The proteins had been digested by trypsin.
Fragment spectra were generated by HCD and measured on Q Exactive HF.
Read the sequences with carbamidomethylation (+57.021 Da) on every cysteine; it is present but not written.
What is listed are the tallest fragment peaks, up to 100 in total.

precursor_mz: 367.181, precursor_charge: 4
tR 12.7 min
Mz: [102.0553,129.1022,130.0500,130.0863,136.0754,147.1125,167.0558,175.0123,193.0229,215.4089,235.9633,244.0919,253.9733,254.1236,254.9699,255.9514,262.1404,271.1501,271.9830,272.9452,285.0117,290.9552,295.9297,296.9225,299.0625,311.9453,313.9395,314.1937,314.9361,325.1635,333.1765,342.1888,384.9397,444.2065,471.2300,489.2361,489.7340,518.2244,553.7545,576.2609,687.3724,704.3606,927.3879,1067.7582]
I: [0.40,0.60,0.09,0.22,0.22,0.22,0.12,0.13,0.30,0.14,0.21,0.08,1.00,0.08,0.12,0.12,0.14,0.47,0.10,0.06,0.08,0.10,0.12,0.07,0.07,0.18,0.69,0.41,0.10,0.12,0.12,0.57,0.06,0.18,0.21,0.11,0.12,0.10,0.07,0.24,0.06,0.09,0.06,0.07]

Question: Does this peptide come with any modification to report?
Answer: No, nothing to report.

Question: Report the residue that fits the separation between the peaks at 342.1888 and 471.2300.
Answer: gap=129.0412; residue=glutamate (E); residue mass=129.0426

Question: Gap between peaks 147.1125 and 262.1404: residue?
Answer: The spacing of 115.0279 matches aspartate (D), whose residue mass is 115.0269.

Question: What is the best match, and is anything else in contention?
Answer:
1) RNAEQYKDQADK (firm, 99%)

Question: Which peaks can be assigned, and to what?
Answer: immonium E (102.0553), y1-18 (129.1022), y1-17 (130.0863), immonium Y (136.0754), y1 (147.1125), internal-DQ (244.0919), b2-17 (254.1236), y2 (262.1404), b2 (271.1501), a3 (314.1937), b3-17 (325.1635), y3 (333.1765), b3 (342.1888), y4-17 (444.2065), b4 (471.2300), y8-18^2 (489.2361), y8-17^2 (489.7340), y9-18^2 (553.7545), y5 (576.2609), y6 (704.3606)

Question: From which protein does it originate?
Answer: Myosin-9 (MYH9, P35579), residues 1856 to 1867.

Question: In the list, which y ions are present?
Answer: y1, y2, y3, y5 and y6.

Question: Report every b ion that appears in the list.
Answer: b2, b3 and b4.